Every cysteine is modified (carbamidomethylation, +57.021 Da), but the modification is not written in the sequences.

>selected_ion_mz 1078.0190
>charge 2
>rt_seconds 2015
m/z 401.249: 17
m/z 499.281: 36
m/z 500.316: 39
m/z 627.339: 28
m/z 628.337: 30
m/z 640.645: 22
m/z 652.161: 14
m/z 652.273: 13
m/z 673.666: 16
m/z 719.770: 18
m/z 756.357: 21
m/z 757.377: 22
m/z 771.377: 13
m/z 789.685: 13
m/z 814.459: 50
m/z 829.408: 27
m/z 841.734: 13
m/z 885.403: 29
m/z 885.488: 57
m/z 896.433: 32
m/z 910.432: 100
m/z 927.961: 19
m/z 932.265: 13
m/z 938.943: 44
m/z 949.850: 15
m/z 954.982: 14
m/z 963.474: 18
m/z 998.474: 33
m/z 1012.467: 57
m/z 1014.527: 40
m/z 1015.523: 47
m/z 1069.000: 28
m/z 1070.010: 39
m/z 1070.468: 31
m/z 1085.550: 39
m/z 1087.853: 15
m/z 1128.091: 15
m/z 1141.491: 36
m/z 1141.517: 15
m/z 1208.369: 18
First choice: VMAVVDKAAEAGGAEEQYGFL (very high)
Mods: none; Monoisotopic mass: 2154.0303 Da; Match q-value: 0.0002; From protein: Microtubule-associated protein 1B (MAP1B, P46821); Protein positions: 1045-1065; Neutral mass: 2154.023 Da
Fragment ions: 756.357: y6, 814.459: b8, 885.403: y7, 885.488: b9, 910.432: b18++, 938.943: b19++, 1012.467: b20++, 1014.527: b10, 1015.523: b10 M+1, 1069.000: precursor-H2O++, 1070.468: y10, 1085.550: b11, 1141.517: y11

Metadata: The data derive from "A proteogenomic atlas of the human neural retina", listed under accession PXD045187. The sample material stems from Homo sapiens. Sample conditions: material: neural retina; clinical group: healthy (no visual impairment). Enzyme used for proteolysis: chymotrypsin. Measured on timsTOF Pro 2.